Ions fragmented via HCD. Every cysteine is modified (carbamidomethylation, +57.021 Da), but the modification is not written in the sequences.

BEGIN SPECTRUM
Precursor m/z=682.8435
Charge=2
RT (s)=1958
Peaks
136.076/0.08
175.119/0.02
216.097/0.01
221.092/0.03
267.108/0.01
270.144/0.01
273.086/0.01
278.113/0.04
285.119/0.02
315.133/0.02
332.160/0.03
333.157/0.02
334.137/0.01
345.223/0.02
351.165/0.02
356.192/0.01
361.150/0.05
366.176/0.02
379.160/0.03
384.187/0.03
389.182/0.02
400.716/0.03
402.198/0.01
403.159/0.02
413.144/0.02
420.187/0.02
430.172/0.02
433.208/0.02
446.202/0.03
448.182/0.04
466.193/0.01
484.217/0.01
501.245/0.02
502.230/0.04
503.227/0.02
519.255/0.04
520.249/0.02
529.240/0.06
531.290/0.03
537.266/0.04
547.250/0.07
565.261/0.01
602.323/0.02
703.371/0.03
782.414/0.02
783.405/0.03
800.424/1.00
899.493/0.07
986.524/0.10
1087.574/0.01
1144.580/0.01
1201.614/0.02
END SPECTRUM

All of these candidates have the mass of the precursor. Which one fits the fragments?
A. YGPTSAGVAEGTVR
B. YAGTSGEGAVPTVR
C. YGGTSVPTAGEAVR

The answer is YGGTSVPTAGEAVR, option C. b and y ions matched in the spectrum: 4 for A, 2 for B and 16 for C.

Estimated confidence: 0.99
Peak annotations:
mz,ion
136.076,imm. Y
175.119,y1
216.097,internal GGT
221.092,b2
270.144,internal PTA
278.113,b3
345.223,y3
351.165,a4
361.150,b4-H2O
379.160,b4
400.716,y8(2+)
448.182,b5-H2O
466.193,b5
531.290,y5
537.266,a6
547.250,b6-H2O
565.261,b6
602.323,y6
703.371,y7
782.414,y8-H2O
783.405,y8-NH3
800.424,y8
899.493,y9
986.524,y10
1087.574,y11
1201.614,y13